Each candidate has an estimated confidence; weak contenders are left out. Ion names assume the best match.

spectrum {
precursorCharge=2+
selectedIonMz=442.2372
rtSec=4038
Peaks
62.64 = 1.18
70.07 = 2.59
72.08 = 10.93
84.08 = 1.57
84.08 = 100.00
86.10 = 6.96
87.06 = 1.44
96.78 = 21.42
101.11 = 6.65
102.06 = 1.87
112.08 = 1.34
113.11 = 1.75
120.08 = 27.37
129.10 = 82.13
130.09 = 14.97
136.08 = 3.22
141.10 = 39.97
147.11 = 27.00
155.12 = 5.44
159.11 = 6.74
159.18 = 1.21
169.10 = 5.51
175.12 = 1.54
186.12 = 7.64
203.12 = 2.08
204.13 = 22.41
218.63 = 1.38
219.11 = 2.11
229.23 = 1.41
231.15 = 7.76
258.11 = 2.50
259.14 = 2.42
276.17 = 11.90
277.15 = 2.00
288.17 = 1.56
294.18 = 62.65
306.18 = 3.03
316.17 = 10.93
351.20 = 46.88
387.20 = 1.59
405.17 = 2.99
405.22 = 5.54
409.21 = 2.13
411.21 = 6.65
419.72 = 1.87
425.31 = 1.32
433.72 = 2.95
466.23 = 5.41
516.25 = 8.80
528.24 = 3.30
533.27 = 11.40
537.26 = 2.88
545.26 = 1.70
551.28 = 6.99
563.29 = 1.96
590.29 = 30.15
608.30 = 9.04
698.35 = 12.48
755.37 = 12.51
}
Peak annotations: 147.11 y1, 294.18 y2, 409.21 y3, 551.28 y5, 698.35 y6, 186.12 b1, 590.29 b5, 129.10 y1-H2O, 130.09 y1-NH3, 276.17 y2-H2O, 277.15 y2-NH3, 533.27 y5-H2O, 316.17 b2-NH3, 387.20 b3-NH3, 433.72 precursor-NH3^2, 258.11 int(AAD), 84.08 K-NH3 immonium, 101.11 K immonium, 120.08 F immonium
Proposed sequence: (cam)-KFAADFK, moderate / K(cam)FAADFK, very weak
The fragments leave the site open.

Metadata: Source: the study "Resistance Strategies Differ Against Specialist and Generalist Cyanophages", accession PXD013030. The sample: organism: Synechococcus; treatment: cyanophage infection. Digested with trypsin. Instrument: Q Exactive, HCD.